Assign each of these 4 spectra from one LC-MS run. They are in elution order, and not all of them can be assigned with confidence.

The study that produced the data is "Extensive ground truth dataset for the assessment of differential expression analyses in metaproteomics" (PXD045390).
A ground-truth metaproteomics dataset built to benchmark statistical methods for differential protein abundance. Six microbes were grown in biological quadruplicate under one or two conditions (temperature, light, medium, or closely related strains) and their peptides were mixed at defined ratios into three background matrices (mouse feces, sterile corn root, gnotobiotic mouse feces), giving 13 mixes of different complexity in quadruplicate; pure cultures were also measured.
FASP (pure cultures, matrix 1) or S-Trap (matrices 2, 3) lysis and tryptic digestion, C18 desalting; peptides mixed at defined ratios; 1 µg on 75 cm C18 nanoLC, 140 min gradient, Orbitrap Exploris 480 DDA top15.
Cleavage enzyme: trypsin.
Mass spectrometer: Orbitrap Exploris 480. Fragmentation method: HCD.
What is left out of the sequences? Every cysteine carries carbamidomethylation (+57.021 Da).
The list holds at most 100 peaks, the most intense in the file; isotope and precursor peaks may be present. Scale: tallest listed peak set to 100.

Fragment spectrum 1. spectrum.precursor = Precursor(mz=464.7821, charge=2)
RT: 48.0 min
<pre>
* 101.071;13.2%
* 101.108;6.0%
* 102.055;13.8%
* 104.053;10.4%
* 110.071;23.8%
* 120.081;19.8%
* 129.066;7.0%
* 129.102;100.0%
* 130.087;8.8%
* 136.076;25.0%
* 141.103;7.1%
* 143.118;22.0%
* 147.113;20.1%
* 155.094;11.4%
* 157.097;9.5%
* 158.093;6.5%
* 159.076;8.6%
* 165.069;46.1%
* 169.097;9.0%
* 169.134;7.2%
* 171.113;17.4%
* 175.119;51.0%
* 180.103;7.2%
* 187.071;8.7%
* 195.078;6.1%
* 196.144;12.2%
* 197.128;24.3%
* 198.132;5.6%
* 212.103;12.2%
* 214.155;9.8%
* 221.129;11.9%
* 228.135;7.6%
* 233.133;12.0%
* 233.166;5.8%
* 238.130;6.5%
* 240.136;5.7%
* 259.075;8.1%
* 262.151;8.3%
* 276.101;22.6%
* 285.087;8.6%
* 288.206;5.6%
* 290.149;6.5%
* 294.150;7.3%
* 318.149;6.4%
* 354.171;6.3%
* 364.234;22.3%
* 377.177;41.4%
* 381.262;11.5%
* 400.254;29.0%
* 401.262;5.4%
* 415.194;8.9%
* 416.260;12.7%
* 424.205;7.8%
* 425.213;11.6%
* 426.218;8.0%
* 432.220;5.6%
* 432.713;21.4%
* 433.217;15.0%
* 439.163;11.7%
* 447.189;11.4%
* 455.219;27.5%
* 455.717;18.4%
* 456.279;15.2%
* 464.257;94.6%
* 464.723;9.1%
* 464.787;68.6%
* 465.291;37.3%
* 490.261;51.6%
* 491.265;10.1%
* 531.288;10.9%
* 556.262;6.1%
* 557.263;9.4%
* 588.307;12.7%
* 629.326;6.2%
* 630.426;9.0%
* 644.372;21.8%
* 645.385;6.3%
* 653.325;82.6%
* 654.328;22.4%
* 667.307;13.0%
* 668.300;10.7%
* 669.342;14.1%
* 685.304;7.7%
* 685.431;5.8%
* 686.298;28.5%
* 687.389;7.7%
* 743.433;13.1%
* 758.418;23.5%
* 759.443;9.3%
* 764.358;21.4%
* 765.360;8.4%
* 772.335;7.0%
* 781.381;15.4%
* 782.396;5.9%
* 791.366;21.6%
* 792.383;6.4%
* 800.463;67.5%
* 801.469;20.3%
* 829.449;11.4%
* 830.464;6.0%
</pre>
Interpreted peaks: Imm-Q = 101.071; a1 = 101.108; y1-NH3 = 158.093; b2-NH3 = 169.097; y1 = 175.119; y3 = 416.260; y4 = 531.288; y5 = 644.372; y7 = 800.463; y7 isotope = 801.469
Putative IDs:
- KGVLDLQR: 0.90
Modified residues: none
Formula: C40H73N13O12
Calculated mass: 927.5502 Da
Likely co-fragmented peptide: M(+15.99)QYLSDR/2 at m/z 464.71, with b2 = 276.101; y3 = 377.177; b3 = 439.163; y4 = 490.261; y5 = 653.325; y6 = 781.381

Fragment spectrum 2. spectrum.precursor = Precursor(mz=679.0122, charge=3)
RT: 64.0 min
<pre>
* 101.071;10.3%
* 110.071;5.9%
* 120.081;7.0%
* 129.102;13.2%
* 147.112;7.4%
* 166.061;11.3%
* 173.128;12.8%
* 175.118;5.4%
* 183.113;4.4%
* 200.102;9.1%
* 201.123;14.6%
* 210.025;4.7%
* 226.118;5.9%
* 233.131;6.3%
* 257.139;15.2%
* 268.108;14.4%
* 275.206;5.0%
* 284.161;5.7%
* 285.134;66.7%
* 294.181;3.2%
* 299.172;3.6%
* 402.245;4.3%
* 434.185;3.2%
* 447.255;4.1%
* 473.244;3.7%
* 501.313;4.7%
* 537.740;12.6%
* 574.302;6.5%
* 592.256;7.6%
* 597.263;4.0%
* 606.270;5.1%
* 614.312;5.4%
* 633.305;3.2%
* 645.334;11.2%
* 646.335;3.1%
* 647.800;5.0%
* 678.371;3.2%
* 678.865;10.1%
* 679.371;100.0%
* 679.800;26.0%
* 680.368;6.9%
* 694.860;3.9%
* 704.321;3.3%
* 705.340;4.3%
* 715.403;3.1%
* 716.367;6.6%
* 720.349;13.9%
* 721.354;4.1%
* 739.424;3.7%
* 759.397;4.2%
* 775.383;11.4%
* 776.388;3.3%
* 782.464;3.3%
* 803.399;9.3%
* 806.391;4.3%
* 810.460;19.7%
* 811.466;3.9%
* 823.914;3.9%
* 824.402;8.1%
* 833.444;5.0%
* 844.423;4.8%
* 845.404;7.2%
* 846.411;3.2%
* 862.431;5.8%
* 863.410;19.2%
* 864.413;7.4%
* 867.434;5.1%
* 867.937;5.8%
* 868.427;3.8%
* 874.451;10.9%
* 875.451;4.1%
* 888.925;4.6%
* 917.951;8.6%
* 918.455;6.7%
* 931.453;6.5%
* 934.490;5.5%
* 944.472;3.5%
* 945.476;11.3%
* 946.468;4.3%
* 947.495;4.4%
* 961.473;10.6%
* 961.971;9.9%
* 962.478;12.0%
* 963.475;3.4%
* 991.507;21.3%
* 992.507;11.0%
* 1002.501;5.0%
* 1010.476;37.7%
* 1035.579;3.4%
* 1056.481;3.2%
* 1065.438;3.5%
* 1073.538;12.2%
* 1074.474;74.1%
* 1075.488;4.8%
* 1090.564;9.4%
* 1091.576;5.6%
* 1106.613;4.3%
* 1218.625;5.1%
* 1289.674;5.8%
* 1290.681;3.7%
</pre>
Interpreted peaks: nothing assigned
Putative IDs: unknown

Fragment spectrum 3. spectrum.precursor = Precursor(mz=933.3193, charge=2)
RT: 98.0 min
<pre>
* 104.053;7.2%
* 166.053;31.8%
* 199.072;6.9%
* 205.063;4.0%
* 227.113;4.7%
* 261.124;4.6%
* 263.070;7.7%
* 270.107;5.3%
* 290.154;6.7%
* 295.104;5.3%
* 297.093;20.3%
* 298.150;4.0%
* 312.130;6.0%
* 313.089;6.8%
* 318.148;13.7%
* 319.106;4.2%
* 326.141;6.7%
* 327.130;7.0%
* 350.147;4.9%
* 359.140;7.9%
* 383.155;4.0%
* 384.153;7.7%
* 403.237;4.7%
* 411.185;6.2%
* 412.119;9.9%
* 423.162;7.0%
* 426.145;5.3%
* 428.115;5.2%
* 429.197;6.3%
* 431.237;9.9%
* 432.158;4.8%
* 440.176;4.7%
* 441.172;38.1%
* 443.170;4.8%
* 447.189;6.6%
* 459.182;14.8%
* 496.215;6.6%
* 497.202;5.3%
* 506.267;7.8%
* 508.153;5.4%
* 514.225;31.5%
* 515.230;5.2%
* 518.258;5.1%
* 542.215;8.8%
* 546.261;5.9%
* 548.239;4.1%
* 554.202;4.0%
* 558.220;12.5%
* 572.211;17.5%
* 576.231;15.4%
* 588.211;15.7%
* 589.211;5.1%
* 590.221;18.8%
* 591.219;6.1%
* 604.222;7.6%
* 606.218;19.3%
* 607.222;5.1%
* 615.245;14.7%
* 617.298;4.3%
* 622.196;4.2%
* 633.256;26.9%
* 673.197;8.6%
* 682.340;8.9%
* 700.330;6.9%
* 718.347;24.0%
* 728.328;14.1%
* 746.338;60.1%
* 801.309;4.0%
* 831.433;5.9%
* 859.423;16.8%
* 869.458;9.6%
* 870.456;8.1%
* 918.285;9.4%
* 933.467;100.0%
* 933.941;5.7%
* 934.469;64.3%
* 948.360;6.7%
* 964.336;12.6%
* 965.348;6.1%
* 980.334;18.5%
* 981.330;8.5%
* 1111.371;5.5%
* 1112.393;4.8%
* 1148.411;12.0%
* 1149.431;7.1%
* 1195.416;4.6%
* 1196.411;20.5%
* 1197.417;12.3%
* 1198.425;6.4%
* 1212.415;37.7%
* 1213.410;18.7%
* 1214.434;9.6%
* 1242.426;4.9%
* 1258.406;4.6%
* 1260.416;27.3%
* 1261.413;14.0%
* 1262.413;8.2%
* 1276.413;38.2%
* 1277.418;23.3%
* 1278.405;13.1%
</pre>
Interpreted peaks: nothing assigned
Putative IDs: no peptide assigned

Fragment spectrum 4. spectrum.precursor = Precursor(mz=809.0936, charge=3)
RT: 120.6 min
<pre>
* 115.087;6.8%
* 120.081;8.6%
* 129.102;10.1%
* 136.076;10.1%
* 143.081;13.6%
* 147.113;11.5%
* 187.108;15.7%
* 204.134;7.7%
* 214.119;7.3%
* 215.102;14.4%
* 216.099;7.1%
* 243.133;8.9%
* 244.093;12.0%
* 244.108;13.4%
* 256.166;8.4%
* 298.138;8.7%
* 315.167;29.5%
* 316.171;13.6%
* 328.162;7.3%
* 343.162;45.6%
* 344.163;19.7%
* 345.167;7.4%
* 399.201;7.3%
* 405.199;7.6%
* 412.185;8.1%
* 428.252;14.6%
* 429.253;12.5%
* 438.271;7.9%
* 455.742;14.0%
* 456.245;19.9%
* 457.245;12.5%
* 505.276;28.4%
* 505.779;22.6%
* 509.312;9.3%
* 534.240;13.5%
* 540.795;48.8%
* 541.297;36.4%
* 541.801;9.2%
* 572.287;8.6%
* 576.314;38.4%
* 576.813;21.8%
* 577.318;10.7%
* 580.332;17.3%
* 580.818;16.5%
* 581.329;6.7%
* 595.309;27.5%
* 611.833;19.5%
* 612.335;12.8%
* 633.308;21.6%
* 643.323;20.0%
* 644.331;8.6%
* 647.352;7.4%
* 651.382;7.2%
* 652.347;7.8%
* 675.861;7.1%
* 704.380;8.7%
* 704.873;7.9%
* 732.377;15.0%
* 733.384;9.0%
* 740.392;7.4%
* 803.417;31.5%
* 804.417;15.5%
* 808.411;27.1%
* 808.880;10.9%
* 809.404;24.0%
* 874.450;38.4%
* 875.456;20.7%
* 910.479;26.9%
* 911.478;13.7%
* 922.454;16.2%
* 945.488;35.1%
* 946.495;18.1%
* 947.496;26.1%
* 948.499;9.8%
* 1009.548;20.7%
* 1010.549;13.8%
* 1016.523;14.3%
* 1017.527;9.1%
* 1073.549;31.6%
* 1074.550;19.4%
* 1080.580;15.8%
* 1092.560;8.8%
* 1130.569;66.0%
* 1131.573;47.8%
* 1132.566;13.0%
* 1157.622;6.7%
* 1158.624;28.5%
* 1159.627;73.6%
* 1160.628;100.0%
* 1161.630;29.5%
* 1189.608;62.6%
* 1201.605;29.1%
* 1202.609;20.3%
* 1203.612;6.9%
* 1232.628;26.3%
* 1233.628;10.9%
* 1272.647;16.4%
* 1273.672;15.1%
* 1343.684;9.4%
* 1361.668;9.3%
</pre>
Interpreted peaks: nothing assigned
Putative IDs: none found